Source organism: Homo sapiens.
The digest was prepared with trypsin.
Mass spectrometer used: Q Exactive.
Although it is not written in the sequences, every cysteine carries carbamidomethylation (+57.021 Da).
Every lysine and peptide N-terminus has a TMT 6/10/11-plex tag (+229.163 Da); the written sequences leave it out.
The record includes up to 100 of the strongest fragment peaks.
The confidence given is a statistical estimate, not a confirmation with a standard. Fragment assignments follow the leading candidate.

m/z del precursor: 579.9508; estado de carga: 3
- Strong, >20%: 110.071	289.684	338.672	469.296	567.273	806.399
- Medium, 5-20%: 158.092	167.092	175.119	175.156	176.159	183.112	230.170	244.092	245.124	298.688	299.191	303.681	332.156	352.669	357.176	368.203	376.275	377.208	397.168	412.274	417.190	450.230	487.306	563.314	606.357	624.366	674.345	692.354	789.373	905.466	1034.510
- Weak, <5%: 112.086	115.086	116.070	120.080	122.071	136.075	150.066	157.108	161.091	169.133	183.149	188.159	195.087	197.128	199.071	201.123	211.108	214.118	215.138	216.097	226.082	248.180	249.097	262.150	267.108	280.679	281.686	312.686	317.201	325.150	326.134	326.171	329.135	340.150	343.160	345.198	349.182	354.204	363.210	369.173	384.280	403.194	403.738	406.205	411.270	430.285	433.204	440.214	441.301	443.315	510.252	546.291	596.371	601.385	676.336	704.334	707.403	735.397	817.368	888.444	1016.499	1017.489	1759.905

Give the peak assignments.
175.119: y1, 262.150: y2, 349.182: y3, 450.230: y4, 563.314: y5, 692.354: y6, 806.399: y7, 905.466: y8, 1034.510: y9, 397.168: b1, 510.252: b2, 567.273: b3, 704.334: b4, 352.669: b4 2+, 417.190: b5 2+, 157.108: y1-H2O, 158.092: y1-NH3, 245.124: y2-NH3, 332.156: y3-NH3, 433.204: y4-NH3, 546.291: y5-NH3, 674.345: y6-H2O, 789.373: y7-NH3, 888.444: y8-NH3, 1016.499: y9-H2O, 1017.489: y9-NH3, 412.274: b2-H3PO4, 469.296: b3-H3PO4, 606.357: b4-H3PO4, 303.681: b4-H3PO4 2+, 735.397: b5-H3PO4, 368.203: b5-H3PO4 2+, 369.173: a1, 676.336: a4, 167.092: internal GH-CO, 195.087: internal GH, 197.128: internal LT-H2O, 214.118: internal VN, 215.138: internal LT, 216.097: internal NE-CO, 226.082: internal NE-H2O, 244.092: internal NE, 249.097: internal HE-H2O, 267.108: internal HE, 325.150: internal EVN-H2O, 343.160: internal EVN, 357.176: internal NEL, 110.071: Imm-H, 112.086: Imm-R-NH3, 230.170: cleaved tag

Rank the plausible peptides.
{"S[Phospho]LGHEVNELTSSR": 0.99}

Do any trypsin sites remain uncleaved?
None present.

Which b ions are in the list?
b1, b2, b3, b4 and b5.